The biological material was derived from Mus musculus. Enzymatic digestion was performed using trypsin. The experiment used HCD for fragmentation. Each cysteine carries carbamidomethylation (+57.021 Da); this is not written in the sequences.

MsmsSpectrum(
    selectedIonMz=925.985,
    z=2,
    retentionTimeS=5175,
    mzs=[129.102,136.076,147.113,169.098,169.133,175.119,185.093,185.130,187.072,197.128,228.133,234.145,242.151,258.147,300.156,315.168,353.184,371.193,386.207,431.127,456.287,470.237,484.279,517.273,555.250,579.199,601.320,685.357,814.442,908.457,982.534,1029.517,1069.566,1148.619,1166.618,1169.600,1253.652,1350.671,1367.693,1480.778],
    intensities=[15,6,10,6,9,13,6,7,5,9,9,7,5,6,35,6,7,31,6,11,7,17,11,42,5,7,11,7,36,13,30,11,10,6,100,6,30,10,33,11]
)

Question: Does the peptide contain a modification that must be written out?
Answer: None.

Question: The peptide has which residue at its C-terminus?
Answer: Arginine, symbol R.

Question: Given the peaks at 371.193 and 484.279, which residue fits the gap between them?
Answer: The gap comes to 113.086. The residue that fits is leucine or isoleucine (L/I), residue mass 113.084.

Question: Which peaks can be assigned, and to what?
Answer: 175.12 -> y1, 517.27 -> y5, 814.44 -> y8, 982.53 -> y10, 1069.57 -> y11, 1166.62 -> y12, 1253.65 -> y13, 1367.69 -> y14, 1480.78 -> y15, 187.07 -> b2, 300.16 -> b3, 371.19 -> b4, 484.28 -> b5, 685.36 -> b7, 1350.67 -> y14-NH3, 353.18 -> b4-H2O, 169.10 -> int(PA), 185.09 -> int(SP), 185.13 -> int(IA), 228.13 -> int(LN), 315.17 -> int(LNS), 386.21 -> int(ALNS)

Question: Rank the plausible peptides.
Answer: ADIALNSPSPAPSLPSASR
Chance of being right: 99%

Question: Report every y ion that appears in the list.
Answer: y1, y5, y8, y10, y11, y12, y13, y14 and y15.

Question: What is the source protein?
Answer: Rab11 family-interacting protein 5 (Rab11fip5, Q6ZQ33), residues 635 to 653.

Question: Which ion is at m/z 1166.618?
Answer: m/z 1166.618 is y12: the last 12 residues (PSPAPSLPSASR), charge 1+.